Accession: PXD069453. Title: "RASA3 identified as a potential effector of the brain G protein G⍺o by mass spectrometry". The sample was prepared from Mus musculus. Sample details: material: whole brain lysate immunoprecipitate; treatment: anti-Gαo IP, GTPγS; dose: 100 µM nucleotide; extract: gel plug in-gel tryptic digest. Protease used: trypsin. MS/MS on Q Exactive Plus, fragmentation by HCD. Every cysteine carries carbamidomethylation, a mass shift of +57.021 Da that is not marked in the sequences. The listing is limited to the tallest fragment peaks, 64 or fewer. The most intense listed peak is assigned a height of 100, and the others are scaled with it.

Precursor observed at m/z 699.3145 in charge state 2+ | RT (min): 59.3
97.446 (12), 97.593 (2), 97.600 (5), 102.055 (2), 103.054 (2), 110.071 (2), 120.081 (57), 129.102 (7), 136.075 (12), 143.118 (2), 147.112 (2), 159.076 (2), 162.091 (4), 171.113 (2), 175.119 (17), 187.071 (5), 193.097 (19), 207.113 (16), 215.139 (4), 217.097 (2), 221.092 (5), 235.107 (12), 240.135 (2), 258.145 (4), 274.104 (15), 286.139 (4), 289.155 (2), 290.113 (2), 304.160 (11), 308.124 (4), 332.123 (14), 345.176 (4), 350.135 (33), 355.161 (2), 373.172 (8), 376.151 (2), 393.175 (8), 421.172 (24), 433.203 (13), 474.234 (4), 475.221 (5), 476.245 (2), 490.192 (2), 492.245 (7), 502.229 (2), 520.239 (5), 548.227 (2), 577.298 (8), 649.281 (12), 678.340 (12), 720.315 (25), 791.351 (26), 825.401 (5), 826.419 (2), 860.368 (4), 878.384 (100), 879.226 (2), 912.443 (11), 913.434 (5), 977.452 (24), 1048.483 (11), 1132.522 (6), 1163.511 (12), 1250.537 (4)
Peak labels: 175.119: y(1) +R, 304.160: y(2) +E, 433.203: y(3) +E, 548.227: y(4) +D, 649.281: y(5) +T, 720.315: y(6) +A, 791.351: y(7) +A, 878.384: y(8) +S, 977.452: y(9) +V, 1048.483: y(10) +A, 1163.511: y(11) +D, 1250.537: y(12) +S, 235.107: b(2) +FS, 350.135: b(3) +D, 421.172: b(4) +A, 520.239: b(5) +V, 860.368: y(8)-H2O, 217.097: b(2)-H2O, 332.123: b(3)-H2O, 502.229: b(5)-H2O, 207.113: a(2), 393.175: a(4), 492.245: a(5), 143.118: internal AV-CO, 159.076: internal SA, 171.113: internal AV, 187.071: internal DA, 240.135: internal AVS-H2O, 258.145: internal AVS, 274.104: internal SDA, 286.139: internal DAV, 373.172: internal SDAV, 102.055: immonium E, 120.081: immonium F
Call: FSDAVSAATDEER 99%
Mods: none; Calculated mass: 1396.6107 Da; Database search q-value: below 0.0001; Protein match: Rho GTPase-activating protein 32 (Arhgap32, Q811P8); Residues: 466-478; Protein's organism: Mus musculus; Observed mass: 1396.614 Da